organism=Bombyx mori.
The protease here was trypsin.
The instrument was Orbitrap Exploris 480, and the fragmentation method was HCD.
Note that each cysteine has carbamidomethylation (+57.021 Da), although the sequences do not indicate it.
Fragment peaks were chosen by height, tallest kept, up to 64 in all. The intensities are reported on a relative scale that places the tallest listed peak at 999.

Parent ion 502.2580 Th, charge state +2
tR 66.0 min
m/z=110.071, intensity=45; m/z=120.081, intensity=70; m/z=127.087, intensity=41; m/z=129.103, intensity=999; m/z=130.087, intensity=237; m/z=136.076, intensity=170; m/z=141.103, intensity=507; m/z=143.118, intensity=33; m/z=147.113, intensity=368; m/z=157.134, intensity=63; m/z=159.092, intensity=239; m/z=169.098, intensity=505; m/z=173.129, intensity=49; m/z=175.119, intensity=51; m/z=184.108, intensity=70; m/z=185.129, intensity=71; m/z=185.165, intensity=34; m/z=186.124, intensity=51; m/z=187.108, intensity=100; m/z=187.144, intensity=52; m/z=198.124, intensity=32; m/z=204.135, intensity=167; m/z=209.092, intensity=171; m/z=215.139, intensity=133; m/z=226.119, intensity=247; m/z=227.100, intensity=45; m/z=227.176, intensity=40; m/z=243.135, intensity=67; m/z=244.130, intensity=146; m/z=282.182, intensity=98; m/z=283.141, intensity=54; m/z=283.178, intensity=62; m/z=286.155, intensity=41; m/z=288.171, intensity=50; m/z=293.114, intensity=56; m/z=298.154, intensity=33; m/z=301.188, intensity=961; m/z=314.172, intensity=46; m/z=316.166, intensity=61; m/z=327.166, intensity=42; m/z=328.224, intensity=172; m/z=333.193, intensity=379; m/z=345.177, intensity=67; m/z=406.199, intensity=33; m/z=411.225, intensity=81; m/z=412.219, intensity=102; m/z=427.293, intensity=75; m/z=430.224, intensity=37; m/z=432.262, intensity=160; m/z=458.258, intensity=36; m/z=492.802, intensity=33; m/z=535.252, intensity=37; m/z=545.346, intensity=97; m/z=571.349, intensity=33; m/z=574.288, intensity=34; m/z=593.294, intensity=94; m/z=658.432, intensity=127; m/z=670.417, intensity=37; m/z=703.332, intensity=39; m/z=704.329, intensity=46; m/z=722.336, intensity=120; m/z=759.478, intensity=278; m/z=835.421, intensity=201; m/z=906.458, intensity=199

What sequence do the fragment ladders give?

Converting the precursor at m/z 502.2580 (2+) to neutral mass gives 1002.501 Da.

y series, read from the C-terminus, starting from water plus a proton (19.018):
y1 147.113: +128.095 = K
y2 204.135: +57.022 = G
y3 301.188: +97.053 = P
y5 593.294: +292.106 = maybe E + Y; order not shown
y6 722.336: +129.042 = E
y7 835.421: +113.085 = L/I
y8 906.458: +71.037 = A
Step from the last y ion to MH+: 97.05 = P

Here is the b series, read from the N-terminus and starting from a proton (1.007):
b2 169.098: +168.091 = maybe A + P; order not shown
b3 282.182: +113.084 = L/I
b4 411.225: +129.043 = E
b5 574.288: +163.063 = Y
b6 703.332: +129.044 = E
From the final b ion to the whole peptide (MH+ minus water): 282.17 = a gap, not read here

PALEYEPGK matches; calculated mass 1002.502 Da. These steps cannot tell L from I.

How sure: 99%
Explained peaks:
147.11  y1
204.14  y2
301.19  y3
593.29  y5
722.34  y6
835.42  y7
906.46  y8
169.10  b2
282.18  b3
411.23  b4
574.29  b5
703.33  b6
129.10  y1-18
130.09  y1-17
186.12  y2-18
187.11  y2-17
283.18  y3-18
412.22  y4-18
704.33  y6-18
141.10  a2
157.13  internal AL-28
185.13  internal AL
215.14  internal LE-28
243.14  internal LE
293.11  internal EY
314.17  internal ALE
406.20  internal LEY
136.08  immonium Y